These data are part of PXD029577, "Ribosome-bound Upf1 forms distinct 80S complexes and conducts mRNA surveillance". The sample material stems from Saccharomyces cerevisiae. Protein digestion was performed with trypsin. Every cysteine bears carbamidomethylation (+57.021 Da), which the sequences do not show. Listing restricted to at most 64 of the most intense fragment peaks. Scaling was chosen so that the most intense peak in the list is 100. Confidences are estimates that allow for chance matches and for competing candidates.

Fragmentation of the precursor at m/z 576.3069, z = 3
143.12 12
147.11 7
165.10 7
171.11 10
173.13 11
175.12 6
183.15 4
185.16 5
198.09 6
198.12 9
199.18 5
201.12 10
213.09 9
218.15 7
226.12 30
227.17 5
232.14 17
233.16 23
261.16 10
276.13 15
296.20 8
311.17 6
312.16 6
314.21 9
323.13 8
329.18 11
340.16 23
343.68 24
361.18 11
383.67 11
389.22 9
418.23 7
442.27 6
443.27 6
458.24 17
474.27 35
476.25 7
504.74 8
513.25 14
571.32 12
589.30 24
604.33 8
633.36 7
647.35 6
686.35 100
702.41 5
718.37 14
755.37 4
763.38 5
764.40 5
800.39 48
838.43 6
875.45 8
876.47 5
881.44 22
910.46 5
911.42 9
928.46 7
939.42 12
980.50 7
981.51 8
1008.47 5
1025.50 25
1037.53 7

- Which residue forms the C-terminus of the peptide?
  Arginine, i.e. R.

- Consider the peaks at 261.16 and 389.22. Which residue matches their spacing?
  The difference is 128.06, which corresponds to glutamine (Q), residue mass 128.06.

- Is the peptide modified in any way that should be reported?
  No, nothing to report.

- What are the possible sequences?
  LFQSILPQNPDIEGR
Estimated probability: 99%
Other candidates: none in contention

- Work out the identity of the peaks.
  175.12 (y1) | 232.14 (y2) | 361.18 (y3) | 474.27 (y4) | 589.30 (y5) | 686.35 (y6) | 343.68 (y6++) | 800.39 (y7) | 928.46 (y8) | 1025.50 (y9) | 513.25 (y9++) | 261.16 (b2) | 389.22 (b3) | 476.25 (b4) | 702.41 (b6) | 911.42 (y8-NH3) | 1008.47 (y9-NH3) | 504.74 (y9-NH3++) | 458.24 (b4-H2O) | 571.32 (b5-H2O) | 233.16 (a2) | 173.13 (int(SI-CO)) | 198.12 (int(PQ-CO)) | 199.18 (int(IL-CO)) | 201.12 (int(SI)) | 213.09 (int(PD)) | 226.12 (int(PQ)) | 227.17 (int(IL)) | 276.13 (int(FQ)) | 296.20 (int(SIL-H2O)) | 311.17 (int(QSI-H2O)) | 314.21 (int(SIL)) | 329.18 (int(QSI)) | 340.16 (int(PQN)) | 442.27 (int(QSIL))

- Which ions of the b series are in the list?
  b2, b3, b4 and b6.